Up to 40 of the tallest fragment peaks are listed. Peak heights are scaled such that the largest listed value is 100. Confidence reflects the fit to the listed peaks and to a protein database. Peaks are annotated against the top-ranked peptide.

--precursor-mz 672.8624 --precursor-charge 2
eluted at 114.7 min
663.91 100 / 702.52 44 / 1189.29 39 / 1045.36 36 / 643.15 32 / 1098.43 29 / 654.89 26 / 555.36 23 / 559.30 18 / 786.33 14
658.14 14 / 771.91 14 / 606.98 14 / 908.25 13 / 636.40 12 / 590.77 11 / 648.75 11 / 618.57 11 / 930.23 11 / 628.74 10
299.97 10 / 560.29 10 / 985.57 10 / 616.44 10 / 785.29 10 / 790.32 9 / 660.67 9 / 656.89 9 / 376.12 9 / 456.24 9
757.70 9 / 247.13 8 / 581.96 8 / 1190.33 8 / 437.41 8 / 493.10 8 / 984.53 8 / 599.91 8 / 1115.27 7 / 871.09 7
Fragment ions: 663.91: parent-H2O²⁺ | 702.52: b4 | 1189.29: b9 | 1045.36: b7 | 643.15: y6 | 555.36: b3 | 930.23: b6 | 299.97: y3 | 790.32: y7 | 456.24: b2 | 1190.33: b9 iso1 | 984.53: y9-H2O | 871.09: y8-H2O
Match: [+229.1629]-LLVFPMDGSH
Match probability: 99%
Modifications: a TMT 6/10/11-plex tag on the N-terminus
Chemical formula: C59[13C]4H98N13[15N]O16S
Calculated mass: 1343.7110 Da
Precursor error: -0.6 ppm
Explained intensity: 51%
Bond coverage: 6 of 9
Specificity: one end was not made by the enzyme
Order not fixed by the main ion series: L1-L2, P5-M6, G8-S9

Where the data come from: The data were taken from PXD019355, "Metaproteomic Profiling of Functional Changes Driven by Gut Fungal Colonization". Biological source: Mus musculus. Sample details: material: jejunal tissue. Digestion of the proteins employed trypsin. Instrument = Orbitrap Fusion Lumos; fragmentation = CID. The fragment scans are low resolution (about ±0.5 m/z).